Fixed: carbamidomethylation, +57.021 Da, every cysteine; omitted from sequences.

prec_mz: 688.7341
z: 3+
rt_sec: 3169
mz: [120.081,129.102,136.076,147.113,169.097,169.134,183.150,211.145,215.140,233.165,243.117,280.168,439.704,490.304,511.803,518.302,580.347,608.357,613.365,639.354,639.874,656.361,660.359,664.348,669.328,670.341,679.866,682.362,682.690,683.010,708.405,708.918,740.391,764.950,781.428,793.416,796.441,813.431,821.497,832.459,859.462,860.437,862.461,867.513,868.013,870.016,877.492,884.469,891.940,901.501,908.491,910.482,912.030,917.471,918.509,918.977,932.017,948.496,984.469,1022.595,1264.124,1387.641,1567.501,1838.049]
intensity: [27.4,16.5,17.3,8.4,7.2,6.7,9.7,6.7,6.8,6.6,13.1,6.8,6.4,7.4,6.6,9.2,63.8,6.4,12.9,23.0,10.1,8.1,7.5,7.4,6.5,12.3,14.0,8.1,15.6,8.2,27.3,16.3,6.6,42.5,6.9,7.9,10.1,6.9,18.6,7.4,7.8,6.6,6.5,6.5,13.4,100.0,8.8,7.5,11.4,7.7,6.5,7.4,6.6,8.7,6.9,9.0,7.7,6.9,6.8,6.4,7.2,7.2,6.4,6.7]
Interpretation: EPVPLLSIRGCATLLLSPK
Assignment confidence: 0.90
Calculated mass: 2063.1813 Da | Matched intensity: 39% | Backbone bonds with an ion: 7 of 18 | Order taken from the database: E1-V3, S7-I8, R9-L16, S17-P18
Matched peaks: 870.016 y16++; 580.347 y16+++; 764.950 y14++; 708.405 y13++; 821.497 y15++; 129.102 y1-H2O; 868.013 b16++ M+1; 518.302 b5-H2O; 147.113 y1; 867.513 b16++; 608.357 y11++

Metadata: Sample details: run type: standard. Fragmentation technique: HCD. Origin: chemical peptide synthesis.